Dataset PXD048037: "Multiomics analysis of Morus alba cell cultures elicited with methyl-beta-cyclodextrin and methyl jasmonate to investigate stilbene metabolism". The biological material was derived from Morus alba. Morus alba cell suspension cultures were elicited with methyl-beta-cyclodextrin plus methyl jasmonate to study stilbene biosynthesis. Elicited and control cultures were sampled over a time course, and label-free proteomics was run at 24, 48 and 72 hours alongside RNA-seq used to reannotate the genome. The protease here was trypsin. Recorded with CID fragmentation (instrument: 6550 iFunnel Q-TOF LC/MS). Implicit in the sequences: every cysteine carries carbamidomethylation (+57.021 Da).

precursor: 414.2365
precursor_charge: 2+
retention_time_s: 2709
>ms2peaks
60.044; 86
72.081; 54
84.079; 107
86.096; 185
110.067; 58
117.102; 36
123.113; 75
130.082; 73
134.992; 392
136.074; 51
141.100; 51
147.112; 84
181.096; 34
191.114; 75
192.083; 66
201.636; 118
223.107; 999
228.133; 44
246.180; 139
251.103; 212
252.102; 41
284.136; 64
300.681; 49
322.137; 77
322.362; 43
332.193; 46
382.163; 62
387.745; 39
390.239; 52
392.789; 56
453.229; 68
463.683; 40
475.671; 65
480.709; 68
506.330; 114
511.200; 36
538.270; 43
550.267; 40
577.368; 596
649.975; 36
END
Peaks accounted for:
147.112,y1
246.180,y2
506.330,y4
577.368,y5
251.103,b2
322.137,b3
60.044,a1
223.107,a2
332.193,internal AFI
72.081,immonium V
84.079,immonium K-NH3
86.096,immonium L/I
136.074,immonium Y
Putative peptide: SYAFIVK
Certainty: very likely
Calculated monoisotopic mass: 826.4589 Da
Mass error: -0.5 ppm
Explained intensity: 60%
Bonds covered: 4 of 6
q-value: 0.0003
Residues the ladder does not order: S1-Y2, F4-I5